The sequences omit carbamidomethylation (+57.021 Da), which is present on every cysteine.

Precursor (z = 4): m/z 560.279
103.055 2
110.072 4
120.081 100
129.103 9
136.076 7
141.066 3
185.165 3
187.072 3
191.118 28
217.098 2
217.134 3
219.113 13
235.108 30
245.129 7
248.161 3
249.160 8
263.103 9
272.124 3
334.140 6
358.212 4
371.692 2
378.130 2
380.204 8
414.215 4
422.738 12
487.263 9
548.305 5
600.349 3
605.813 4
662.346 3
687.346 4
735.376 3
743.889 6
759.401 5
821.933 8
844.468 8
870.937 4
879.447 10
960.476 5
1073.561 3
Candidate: FADFDGVLYHISNPNGDKTK
Estimated probability: 99%
Elemental formula: C101H148N26O32
Calculated monoisotopic mass: 2237.0753 Da
Matched intensity: 82%
Cleavages seen: 13 of 19
From protein: Actin-related protein 2/3 complex subunit 2 (ARPC2, O15144)
Observed mass: 2237.087 Da
Residues the ladder does not order: F1-A2, G6-V7, S12-N13, G16-K18, T19-K20
Peak identities:
y2 +TK: 248.161
y5 +GDK: 548.305
y6 +N: 662.346
y7 +P: 759.401
y7(2+): 380.204
y9 +SN: 960.476
y10 +I: 1073.561
y11(2+) +H: 605.813
y12(2+) +Y: 687.346
y13(2+) +L: 743.889
y15(2+) +GV: 821.933
y16(2+) +D: 879.447
b2 +FA: 219.113
b3 +D: 334.140
y1-H2O: 129.103
y7-NH3(2+): 371.692
y13-NH3(2+): 735.376
y16-NH3(2+): 870.937
a2: 191.118
AD internal: 187.072
DF-CO internal: 235.108
DF internal: 263.103
DGV internal: 272.124
DFD internal: 378.130
LYH internal: 414.215
imm H: 110.072
imm F: 120.081
imm Y: 136.076

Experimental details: Origin (species): Homo sapiens. Experimental condition: strain: HUVEC; material: endothelial cell lysate immunoprecipitate; treatment: VEGF; time: 60 min; method: nanoLC-MS/MS Q Exactive, label-free DDA. Acquired with HCD fragmentation.